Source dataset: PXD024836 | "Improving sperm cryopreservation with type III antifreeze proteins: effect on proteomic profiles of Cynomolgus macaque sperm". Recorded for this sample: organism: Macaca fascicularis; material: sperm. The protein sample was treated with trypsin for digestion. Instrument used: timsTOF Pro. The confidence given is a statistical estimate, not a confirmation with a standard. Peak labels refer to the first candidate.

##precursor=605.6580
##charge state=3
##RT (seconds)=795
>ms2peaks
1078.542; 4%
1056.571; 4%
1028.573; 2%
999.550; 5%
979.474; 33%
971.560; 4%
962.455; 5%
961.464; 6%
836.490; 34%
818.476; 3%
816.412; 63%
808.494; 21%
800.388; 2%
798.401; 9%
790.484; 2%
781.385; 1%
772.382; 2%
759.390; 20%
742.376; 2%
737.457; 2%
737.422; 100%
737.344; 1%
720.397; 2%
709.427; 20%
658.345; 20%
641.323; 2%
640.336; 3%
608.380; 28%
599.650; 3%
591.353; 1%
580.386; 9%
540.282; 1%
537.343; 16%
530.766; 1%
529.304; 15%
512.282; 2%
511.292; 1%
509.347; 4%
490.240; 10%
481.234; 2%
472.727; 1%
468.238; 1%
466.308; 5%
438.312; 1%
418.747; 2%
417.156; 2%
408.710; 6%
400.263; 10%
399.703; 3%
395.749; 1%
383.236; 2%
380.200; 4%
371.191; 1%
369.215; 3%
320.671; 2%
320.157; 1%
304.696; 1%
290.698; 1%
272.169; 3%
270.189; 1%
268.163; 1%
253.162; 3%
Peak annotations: 272.169 [y2], 400.263 [y3], 529.304 [y4], 658.345 [y5], 759.390 [y6], 380.200 [y6++], 816.412 [y7], 408.710 [y7++], 979.474 [y8], 490.240 [y8++], 1078.542 [y9], 270.189 [b2], 466.308 [b4], 537.343 [b5], 608.380 [b6], 304.696 [b6++], 737.422 [b7], 369.215 [b7++], 836.490 [b8], 418.747 [b8++], 999.550 [b9], 1056.571 [b10], 383.236 [y3-NH3], 511.292 [y4-H2O], 512.282 [y4-NH3], 640.336 [y5-H2O], 641.323 [y5-NH3], 320.671 [y5-H2O++], 371.191 [y6-H2O++], 798.401 [y7-H2O], 399.703 [y7-H2O++], 961.464 [y8-H2O], 962.455 [y8-NH3], 481.234 [y8-H2O++], 530.766 [y9-H2O++], 253.162 [b2-NH3], 591.353 [b6-NH3], 720.397 [b7-NH3], 818.476 [b8-H2O], 438.312 [a4], 509.347 [a5], 580.386 [a6], 709.427 [a7], 808.494 [a8], 971.560 [a9], 1028.573 [a10], 599.650 [precursor-H2O+++], 268.163 [PVA internal], 320.157 [VYG internal], 417.156 [GTEE internal], 468.238 [PVAAE internal]
Plausible peptides:
  LRPVAAEVYGTEEKPR (0.99)
Formula: C80H131N23O25
Precursor mass error: -9.1 ppm
Intensity explained: 97%
Bond coverage: 12 of 15
Precursor neutral mass: 1813.952 Da
Order not fixed by the main ion series: L1-R2, P3-V4, P15-R16